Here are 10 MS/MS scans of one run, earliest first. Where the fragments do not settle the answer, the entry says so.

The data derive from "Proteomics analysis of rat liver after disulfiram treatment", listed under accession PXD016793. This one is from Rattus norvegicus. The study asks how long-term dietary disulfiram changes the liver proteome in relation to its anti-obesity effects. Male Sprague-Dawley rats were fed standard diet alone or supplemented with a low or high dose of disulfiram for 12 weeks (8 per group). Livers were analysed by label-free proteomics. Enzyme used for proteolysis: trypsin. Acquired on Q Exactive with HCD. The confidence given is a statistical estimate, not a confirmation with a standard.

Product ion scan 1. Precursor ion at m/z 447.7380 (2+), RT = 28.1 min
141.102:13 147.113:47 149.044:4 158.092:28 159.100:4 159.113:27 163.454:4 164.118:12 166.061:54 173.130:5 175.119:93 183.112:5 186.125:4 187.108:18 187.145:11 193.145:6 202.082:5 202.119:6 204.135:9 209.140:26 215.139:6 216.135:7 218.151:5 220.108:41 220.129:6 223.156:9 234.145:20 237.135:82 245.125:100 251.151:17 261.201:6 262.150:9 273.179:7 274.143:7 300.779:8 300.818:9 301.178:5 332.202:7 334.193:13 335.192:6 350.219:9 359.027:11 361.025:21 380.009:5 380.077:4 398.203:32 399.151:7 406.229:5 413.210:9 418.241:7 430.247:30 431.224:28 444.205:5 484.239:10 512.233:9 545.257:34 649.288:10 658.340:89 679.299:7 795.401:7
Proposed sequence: VHLTD(-h2o)AEK (prob. 60%) or VHLTDAE(-h2o)K (prob. 20%) or VHLT(-h2o)DAEK (prob. 10%)
The fragments leave the site open.
Fragment annotation, taking the likeliest candidate:
147.113,y1
209.140,a2
237.135,b2
350.219,b3
398.203,y7^2
399.151,internal-TD(-h2o)AE
444.205,y4
545.257,y5
658.340,y6
795.401,y7

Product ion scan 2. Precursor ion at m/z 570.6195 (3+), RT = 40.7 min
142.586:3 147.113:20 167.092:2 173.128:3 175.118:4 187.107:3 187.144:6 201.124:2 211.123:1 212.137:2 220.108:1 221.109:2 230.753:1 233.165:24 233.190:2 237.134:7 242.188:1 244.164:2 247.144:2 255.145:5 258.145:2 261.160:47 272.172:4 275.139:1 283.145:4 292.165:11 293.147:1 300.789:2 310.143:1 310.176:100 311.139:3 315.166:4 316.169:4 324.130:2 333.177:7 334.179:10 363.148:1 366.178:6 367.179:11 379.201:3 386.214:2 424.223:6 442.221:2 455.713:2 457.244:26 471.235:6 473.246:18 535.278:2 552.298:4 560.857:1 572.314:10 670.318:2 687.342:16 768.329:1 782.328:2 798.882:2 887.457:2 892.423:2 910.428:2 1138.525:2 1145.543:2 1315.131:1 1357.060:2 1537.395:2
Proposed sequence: IKEH(cam)EESLDVSNPR (prob. 70%)
Fragment annotation:
175.118,y1
242.188,b2
255.145,y2-17
272.172,y2
386.214,y3
455.713,b7^2
473.246,y4
572.314,y5
670.318,y11^2
687.342,y6
798.882,y13^2
887.457,y8
892.423,b7-18
910.428,b7
1138.525,b9
1145.543,y10

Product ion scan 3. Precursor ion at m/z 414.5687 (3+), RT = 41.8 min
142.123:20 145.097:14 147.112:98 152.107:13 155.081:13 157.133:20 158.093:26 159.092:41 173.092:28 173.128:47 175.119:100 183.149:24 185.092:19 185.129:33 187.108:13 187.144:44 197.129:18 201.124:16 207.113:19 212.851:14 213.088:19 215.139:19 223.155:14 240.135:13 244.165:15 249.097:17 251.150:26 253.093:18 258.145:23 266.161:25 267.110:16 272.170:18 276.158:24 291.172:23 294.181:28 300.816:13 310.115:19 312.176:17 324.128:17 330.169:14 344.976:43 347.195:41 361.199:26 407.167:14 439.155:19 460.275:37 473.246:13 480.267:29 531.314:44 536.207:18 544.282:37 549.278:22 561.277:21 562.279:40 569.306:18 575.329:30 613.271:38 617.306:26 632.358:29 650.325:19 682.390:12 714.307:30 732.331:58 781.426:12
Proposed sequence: HKTELTALAEK at M+1 (prob. 99%)
Modifications: none
Calculated mass: 1239.6823 Da
Backbone bonds with an ion: 7 of 10
Taxon: Rattus norvegicus
Fragment annotation:
147.112,y1
258.145,y2-18
266.161,b2
276.158,y2
330.169,y3-17
347.195,y3
460.275,y4
531.314,y5
632.358,y6
781.426,b7

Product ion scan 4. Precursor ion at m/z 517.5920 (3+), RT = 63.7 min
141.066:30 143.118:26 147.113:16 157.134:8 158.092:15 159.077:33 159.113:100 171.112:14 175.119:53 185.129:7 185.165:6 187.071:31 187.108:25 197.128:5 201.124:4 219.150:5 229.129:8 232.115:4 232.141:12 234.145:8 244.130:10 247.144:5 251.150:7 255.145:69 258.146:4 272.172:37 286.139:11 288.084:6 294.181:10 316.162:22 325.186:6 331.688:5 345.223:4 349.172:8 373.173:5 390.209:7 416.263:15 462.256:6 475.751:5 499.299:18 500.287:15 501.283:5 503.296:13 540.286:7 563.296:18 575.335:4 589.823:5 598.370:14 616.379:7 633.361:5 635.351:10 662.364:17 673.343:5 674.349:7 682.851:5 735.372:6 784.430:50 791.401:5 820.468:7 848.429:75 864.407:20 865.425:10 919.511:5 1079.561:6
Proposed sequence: GEGEVC(cam)VK(cam)GANVFK (prob. 35%)
Fragment annotation:
147.113,y1
159.077,a2
187.071,b2
197.128,y3^2
294.181,y2
540.286,y9^2
589.823,y10^2
635.351,y6
682.851,y12^2
820.468,y7
1079.561,y9

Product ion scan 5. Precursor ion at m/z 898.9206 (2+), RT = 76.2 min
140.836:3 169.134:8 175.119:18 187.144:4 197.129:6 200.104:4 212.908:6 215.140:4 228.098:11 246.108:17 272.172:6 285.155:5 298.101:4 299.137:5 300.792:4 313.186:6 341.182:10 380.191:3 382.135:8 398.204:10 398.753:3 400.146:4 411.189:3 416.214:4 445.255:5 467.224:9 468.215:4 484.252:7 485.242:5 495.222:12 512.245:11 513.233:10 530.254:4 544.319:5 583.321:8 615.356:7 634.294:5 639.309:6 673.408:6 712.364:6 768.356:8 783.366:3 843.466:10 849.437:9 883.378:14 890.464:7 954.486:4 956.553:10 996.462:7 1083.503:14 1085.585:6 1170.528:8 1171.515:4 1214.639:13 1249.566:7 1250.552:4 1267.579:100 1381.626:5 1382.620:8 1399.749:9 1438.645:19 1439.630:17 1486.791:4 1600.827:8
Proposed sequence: SGTLGNPSSLDETAYER (prob. 99%)
Modifications: none
Calculated mass: 1795.8224 Da
Backbone bonds with an ion: 12 of 16
Taxon: Rattus norvegicus
Fragment annotation:
175.119,y1
187.144,internal-TL-28
197.129,internal-TL-18
215.140,internal-TL
228.098,b3-18
246.108,b3
285.155,internal-LGN
299.137,internal-NPS
341.182,b4-18
398.204,b5-18
416.214,b5
467.224,y3
512.245,b6-18
513.233,b6-17
530.254,b6
634.294,y11^2
639.309,y5
768.356,y6
783.366,b9-18
883.378,y7
996.462,y8
1083.503,y9
1170.528,y10
1249.566,y11-18
1250.552,y11-17
1267.579,y11
1381.626,y12
1382.620,y12 isotope
1438.645,y13

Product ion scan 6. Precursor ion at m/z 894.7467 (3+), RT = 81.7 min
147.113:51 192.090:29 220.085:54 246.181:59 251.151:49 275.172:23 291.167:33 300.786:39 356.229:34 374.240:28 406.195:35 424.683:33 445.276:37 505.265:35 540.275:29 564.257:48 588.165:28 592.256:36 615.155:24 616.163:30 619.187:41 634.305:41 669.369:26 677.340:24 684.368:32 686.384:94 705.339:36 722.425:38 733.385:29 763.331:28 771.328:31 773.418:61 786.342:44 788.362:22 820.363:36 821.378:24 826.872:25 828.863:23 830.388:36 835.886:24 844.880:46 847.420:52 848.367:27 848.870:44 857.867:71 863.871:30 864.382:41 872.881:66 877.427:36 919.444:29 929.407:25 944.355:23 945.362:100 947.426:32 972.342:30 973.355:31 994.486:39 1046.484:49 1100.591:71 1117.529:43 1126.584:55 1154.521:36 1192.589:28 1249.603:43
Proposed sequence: LHDEDHTVVASNN(deam)GPTFNVEVDGSK (prob. 90%) or LHDEDHTVVASN(deam)NGPTFNVEVDGSK (prob. 10%)
The fragments leave the site open.
Modifications: deamidation on N13
Calculated mass: 2681.2205 Da
Backbone bonds with an ion: 14 of 24
Taxon: Rattus norvegicus
Fragment annotation, taking the likeliest candidate:
147.113,y1
251.151,b2
291.167,y3
406.195,y4
424.683,b7^2
505.265,y5
634.305,y6
830.388,y8-17
844.880,b16^2
847.420,y8
929.407,b8-18
947.426,b8
994.486,y9
1046.484,b9
1117.529,b10
1192.589,y11
1249.603,y12

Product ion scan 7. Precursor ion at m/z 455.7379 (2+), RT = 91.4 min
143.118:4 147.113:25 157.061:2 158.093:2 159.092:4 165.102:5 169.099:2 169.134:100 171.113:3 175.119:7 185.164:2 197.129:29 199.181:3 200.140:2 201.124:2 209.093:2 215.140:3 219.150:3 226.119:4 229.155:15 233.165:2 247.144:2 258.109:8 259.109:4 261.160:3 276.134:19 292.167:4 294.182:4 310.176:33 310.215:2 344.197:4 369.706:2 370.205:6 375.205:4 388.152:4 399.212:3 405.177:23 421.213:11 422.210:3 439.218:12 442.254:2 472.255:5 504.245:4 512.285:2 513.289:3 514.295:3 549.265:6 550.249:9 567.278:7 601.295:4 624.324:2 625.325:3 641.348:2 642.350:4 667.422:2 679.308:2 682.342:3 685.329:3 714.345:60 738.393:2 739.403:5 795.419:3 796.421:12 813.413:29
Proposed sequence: PVFQEYK (prob. 99%)
Modifications: none
Calculated mass: 909.4596 Da
Backbone bonds with an ion: 6 of 6
Taxon: Rattus norvegicus
Fragment annotation:
147.113,y1
169.134,a2
197.129,b2
219.150,internal-VF-28
247.144,internal-VF
258.109,internal-QE
276.134,internal-FQ
292.167,y2-18
310.176,y2
344.197,b3
375.205,internal-VFQ
405.177,internal-FQE
439.218,y3
472.255,b4
504.245,internal-VFQE
549.265,y4-18
550.249,y4-17
567.278,y4
601.295,b5
714.345,y5
813.413,y6

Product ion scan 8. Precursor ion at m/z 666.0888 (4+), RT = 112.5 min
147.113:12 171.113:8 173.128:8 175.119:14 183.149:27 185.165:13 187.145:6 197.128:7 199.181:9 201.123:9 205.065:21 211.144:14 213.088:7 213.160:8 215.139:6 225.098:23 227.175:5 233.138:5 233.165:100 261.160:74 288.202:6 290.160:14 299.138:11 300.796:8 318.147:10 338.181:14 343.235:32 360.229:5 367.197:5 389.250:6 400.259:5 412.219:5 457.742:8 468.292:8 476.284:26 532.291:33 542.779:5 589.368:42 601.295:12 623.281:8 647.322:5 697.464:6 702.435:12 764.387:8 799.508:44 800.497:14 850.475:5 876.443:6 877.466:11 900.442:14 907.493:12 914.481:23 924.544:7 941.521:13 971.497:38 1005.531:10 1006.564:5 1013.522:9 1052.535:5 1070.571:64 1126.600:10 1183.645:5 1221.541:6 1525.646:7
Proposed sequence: HSLPPVTTHNMIDDSTDPILSTIR at M+1 (prob. 90%)
Modifications: none
Calculated mass: 2659.3276 Da
Backbone bonds with an ion: 10 of 23
Taxon: Rattus norvegicus
Fragment annotation:
175.119,y1
225.098,b2
288.202,y2
338.181,b3
389.250,y3
400.259,y7^2
476.284,y4
532.291,b5
542.779,b10^2
589.368,y5
799.508,y7

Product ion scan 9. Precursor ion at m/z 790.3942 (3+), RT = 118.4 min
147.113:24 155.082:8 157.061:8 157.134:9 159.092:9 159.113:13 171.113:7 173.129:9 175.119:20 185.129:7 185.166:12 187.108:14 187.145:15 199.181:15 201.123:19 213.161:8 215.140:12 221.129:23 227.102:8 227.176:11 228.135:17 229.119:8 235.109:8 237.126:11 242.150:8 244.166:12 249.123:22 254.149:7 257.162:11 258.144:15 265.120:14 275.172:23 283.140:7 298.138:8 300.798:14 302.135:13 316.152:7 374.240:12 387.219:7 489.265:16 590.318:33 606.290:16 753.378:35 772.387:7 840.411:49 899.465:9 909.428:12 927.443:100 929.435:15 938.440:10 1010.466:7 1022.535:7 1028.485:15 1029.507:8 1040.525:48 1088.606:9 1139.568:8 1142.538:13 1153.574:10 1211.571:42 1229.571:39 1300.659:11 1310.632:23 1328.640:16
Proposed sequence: VSDLISHFEGGSVLSSYTDVQK at M+1 (prob. 99%)
Modifications: none
Calculated mass: 2367.1594 Da
Backbone bonds with an ion: 14 of 21
Taxon: Rattus norvegicus
Fragment annotation:
147.113,y1
159.113,a2
173.129,internal-IS-28
185.166,internal-VL-28
187.108,b2
199.181,internal-LI-28
201.123,internal-IS
213.161,internal-VL
227.176,internal-LI
228.135,internal-VQ
229.119,internal-DL
237.126,internal-YT-28
257.162,y2-18
258.144,y2-17
265.120,internal-YT
275.172,y2
298.138,internal-SDL-18
302.135,b3
316.152,internal-SDL
374.240,y3
489.265,y4
590.318,y5
606.290,b12-18^2
753.378,y6
840.411,y7
899.465,b8
909.428,y8-18
927.443,y8
1040.525,y9
1142.538,b11
1211.571,b12-18
1229.571,b12
1300.659,a13
1310.632,b13-18
1328.640,b13

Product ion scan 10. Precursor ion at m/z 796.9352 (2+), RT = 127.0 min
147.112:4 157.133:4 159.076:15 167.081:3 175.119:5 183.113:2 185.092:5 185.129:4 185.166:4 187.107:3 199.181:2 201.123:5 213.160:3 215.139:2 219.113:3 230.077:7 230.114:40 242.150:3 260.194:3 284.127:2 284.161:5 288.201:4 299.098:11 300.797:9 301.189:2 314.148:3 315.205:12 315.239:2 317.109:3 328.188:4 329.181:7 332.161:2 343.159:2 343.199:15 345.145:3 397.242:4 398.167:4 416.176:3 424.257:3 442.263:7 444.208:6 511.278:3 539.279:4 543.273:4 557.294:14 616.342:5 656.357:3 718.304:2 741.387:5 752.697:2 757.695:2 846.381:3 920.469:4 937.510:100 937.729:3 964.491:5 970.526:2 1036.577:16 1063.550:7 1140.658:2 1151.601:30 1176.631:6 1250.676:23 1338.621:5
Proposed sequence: TGAIVDVPVGD(-h2o)ELLGR (prob. 65%) or TGAIVDVPVGDE(-h2o)LLGR (prob. 20%)
The fragments leave the site open.
Fragment annotation, taking the likeliest candidate:
157.133,internal-AI-28
159.076,b2
175.119,y1
185.129,internal-AI
185.166,internal-IV-28
213.160,internal-IV
230.114,b3
242.150,internal-GAI
315.205,a4
328.188,internal-IVD
343.199,b4
424.257,b5-18
442.263,b5
539.279,b6-18
557.294,b6
656.357,b7
741.387,y7
937.510,y9
1036.577,y10
1151.601,y11
1250.676,y12